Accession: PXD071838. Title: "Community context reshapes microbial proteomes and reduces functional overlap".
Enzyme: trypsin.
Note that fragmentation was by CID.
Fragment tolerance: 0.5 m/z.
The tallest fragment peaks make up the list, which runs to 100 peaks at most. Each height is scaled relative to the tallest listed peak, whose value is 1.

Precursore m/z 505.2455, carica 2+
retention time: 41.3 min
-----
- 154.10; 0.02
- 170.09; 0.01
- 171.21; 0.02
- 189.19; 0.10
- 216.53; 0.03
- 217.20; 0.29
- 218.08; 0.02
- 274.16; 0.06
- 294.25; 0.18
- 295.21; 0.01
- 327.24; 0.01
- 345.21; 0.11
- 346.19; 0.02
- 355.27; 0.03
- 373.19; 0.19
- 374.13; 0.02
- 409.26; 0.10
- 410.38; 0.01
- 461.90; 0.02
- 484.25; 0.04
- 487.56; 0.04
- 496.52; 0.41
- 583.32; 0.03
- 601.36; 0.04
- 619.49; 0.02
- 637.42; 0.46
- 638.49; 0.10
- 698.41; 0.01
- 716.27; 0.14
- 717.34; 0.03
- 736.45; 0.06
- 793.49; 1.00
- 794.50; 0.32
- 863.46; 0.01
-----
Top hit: SEGVEVDFK
Confidence in the match: very strong, 99%
Formula: C44H68N10O17
Calculated mass: 1008.4764 Da
Precursor mass error: +0.1 ppm
Explained intensity: 95%
Cleavages seen: 7 of 8
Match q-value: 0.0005
From protein: Leucine--tRNA ligase (leuS, A0A1M6BID4)
Taxon: Butyrivibrio fibrisolvens
Neutral mass: 1008.476 Da
Order not shown by the fragments: E5-V6
Assigned peaks: y7 793.49; y5 637.42; prec-H2O++ 496.52; y7 isotope 794.50; b2 217.20; b4 373.19; y2 294.25; b7 716.27; a4 345.21; y3 409.26; a2 189.19; y5 isotope 638.49; b3 274.16; y6 736.45; b5-H2O 484.25; b6 601.36; b7 isotope 717.34; b4-H2O 355.27; b6-H2O 583.32; y8++ 461.90; b4 isotope 374.13; y3 isotope 410.38; b8 863.46